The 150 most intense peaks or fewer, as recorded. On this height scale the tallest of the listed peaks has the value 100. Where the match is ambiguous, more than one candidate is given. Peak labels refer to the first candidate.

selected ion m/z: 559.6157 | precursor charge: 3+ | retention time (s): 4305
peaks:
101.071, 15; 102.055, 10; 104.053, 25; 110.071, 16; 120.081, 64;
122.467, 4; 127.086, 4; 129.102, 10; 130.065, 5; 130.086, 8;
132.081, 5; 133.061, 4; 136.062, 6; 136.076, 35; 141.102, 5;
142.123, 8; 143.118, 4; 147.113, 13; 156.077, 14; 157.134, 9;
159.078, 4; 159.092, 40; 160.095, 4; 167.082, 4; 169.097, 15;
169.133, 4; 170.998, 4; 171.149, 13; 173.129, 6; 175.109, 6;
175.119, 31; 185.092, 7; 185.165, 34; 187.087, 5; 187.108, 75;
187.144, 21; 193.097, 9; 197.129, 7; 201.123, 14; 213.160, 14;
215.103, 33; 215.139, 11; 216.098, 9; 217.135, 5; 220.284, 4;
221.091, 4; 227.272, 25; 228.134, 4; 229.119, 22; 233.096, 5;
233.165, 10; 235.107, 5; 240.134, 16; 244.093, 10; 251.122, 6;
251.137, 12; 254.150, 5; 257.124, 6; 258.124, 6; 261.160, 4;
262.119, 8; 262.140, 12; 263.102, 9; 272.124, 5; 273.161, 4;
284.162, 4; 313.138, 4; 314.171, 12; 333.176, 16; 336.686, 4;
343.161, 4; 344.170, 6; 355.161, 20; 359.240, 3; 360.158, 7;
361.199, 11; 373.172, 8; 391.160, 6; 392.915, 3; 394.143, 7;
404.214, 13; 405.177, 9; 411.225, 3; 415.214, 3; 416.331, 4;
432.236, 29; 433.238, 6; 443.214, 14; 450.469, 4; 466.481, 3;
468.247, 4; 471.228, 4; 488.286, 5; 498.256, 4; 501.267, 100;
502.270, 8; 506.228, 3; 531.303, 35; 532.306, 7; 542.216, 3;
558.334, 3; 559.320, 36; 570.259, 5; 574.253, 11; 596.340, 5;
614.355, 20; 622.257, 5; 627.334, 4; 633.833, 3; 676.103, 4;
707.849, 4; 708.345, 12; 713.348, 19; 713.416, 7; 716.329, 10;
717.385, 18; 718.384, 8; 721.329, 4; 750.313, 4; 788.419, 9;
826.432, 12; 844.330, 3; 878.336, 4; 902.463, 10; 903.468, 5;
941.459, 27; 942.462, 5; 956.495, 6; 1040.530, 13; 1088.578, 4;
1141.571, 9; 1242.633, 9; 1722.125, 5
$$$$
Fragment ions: y(5) at 501.27, a(2) at 187.11, immonium F at 120.08, b(2) at 215.10, immonium M at 104.05, int(PAAD) at 355.16, y(6) at 614.36, y(3) at 333.18, int(PAA) at 240.13, immonium Q at 101.07, b(4) at 443.21, y(4) at 404.21, y(1) at 147.11, y(5)²⁺ at 251.14, y(2) at 262.14, b(3) at 314.17, b(5) at 574.25, immonium E at 102.06, y(1)-H2O at 129.10, y(5) iso1 at 502.27, y(1)-NH3 at 130.09, int(VEM) at 360.16, y(7) at 713.42, int(MFD) at 394.14, int(FDQ) at 391.16, y(6)-H2O at 596.34, b(6) at 721.33, int(DQV) at 343.16
Hits:
* DVVEMFDQVIPAADK (prob. 0.90)
Modified residues: none | Mass error: +7.5 ppm | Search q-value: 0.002 | Observed mass: 1675.825 Da | Cleavage: one end was not made by the enzyme | Order taken from the database: D1-V2, D7-Q8

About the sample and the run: The digestion used trypsin. Fragment ions were generated by HCD.